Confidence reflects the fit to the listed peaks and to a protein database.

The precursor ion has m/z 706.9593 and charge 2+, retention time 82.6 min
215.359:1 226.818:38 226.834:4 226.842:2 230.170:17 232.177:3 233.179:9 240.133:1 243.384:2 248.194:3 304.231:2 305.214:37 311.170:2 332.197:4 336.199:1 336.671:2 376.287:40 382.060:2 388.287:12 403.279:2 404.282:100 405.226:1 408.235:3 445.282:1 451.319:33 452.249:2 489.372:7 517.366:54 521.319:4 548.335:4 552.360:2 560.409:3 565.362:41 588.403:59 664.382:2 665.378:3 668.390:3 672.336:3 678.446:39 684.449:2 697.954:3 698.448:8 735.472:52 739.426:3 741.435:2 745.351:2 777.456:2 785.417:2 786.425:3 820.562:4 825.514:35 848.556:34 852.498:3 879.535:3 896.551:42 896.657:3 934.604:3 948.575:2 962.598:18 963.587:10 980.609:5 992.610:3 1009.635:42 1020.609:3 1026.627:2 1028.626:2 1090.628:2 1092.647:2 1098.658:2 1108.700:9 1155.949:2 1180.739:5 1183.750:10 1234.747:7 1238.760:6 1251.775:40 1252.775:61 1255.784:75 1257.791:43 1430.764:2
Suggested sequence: [TMTpro]-VIAFLNK[TMTpro]
Match probability: 99%
Not ruled out: none
Modifications: a TMTpro tag on the N-terminus and a TMTpro tag on K7 | Elemental formula: C55[13C]14H115N11[15N]4O15 | Calculated monoisotopic mass: 1411.9048 Da | Precursor error: -0.5 ppm | Backbone bonds with an ion: 6 of 6 | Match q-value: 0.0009 | From protein: Trigger factor (tig, Q6MH01) | Protein's organism: Bdellovibrio bacteriovorus | Neutral mass: 1411.904 Da
Fragment assignments:
451.319 → y1
565.362 → y2
678.446 → y3
825.514 → y4
896.551 → y5
1009.635 → y6
404.282 → b1
517.366 → b2
588.403 → b3
735.472 → b4
848.556 → b5
962.598 → b6
548.335 → y2-17
992.610 → y6-17
376.287 → a1
489.372 → a2
560.409 → a3
820.562 → a5
934.604 → a6
697.954 → prec-18^2
698.448 → prec-17^2
332.197 → int IAF
445.282 → int IAFL
305.214 → cleaved tag

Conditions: Sampled organism(s): Bdellovibrio bacteriovorus HD100. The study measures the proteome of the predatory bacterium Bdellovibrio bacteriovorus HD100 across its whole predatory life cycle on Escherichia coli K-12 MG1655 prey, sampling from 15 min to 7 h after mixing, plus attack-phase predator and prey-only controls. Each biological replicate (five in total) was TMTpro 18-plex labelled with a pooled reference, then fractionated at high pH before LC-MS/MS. Conditions of this sample: strain: HD100 and K-12 MG1655; material: cell pellet; genotype: wild type; medium: Ca/HEPES buffer. The digesting enzyme was trypsin. The spectra were recorded on Orbitrap Fusion Lumos.